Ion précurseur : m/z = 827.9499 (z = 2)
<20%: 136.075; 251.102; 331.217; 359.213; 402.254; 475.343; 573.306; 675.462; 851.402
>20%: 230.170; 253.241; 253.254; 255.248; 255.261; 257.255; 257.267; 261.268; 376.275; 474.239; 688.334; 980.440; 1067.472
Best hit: (tmt)-EDVDYESLVK(tmt)
Estimated confidence: 99%
Modified residues: a TMT 6/10/11-plex tag on the N-terminus and a TMT 6/10/11-plex tag on K10
Error: -0.9 ppm
Protein's organism: Mytilus galloprovincialis
Labelled peaks:
immonium Y 136.075
intact tag 230.170
a1+ 331.217
b1+ 359.213
y1+ 376.275
b2+ 474.239
y2+ 475.343
b3+ 573.306
y4+ 675.462
b4+ 688.334
b5+ 851.402
b6+ 980.440
b7+ 1067.472

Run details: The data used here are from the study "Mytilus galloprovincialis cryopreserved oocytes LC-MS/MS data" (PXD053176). The sample analysed here came from Mytilus galloprovincialis. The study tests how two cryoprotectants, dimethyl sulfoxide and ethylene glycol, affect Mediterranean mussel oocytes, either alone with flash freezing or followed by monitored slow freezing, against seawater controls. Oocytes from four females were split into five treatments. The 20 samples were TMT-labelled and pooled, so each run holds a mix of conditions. Conditions of this sample: material: oocytes; multiplexed conditions: seawater control, DMSO 1.5 M, ethylene glycol 1.5 M, each cryoprotectant with flash freezing or monitored slow freezing; fraction: 3. Proteins were cut into peptides with trypsin. Analysis was carried out on LTQ Orbitrap Elite.